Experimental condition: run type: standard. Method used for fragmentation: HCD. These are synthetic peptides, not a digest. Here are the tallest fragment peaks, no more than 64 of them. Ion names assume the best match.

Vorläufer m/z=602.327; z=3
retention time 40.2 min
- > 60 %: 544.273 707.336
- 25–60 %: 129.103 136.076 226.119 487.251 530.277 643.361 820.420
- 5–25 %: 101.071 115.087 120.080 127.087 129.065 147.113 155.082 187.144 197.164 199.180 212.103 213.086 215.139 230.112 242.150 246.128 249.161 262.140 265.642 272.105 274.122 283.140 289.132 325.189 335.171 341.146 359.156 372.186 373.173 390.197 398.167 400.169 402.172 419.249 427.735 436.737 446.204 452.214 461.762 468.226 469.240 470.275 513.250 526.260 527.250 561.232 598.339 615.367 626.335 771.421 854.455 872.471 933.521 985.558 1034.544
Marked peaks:
imm. Q 101.071
internal-GP-CO 127.087
y1-H2O 129.103
imm. Y 136.076
y1 147.113
internal-GP 155.082
internal-TL-CO 187.144
internal-QT-H2O 212.103
internal-TL 215.139
internal-PQ 226.119
internal-QT 230.112
internal-LQ 242.150
internal-C[Carbamidomethyl]L-CO 246.128
y2 262.140
b4++ 265.642
b2-NH3 272.105
internal-C[Carbamidomethyl]L 274.122
internal-GPQ 283.140
b2 289.132
internal-PQD 341.146
y3-H2O 372.186
y3-NH3 373.173
y3 390.197
internal-GPQD 398.167
b7-H2O++ 427.735
b7++ 436.737
internal-YGPQ 446.204
y4-H2O 469.240
y4 487.251
b4-NH3 513.250
y5-H2O 526.260
y5-NH3 527.250
b4 530.277
y5 544.273
a5 615.367
b5-NH3 626.335
b5 643.361
y6 707.336
b6 771.421
y7 820.420
b7-H2O 854.455
b7 872.471
b8 985.558
y9 1034.544
Sequences that fit:
1. KC[Carbamidomethyl]LQIQTLLYGPQDK (99%)
Elemental formula: C80H133N21O24S
Monoisotopic mass: 1803.9553 Da
Backbone bonds with an ion: 12 of 14
Observed mass: 1803.959 Da
Residues whose order the peaks leave open: K1-C2, L3-Q4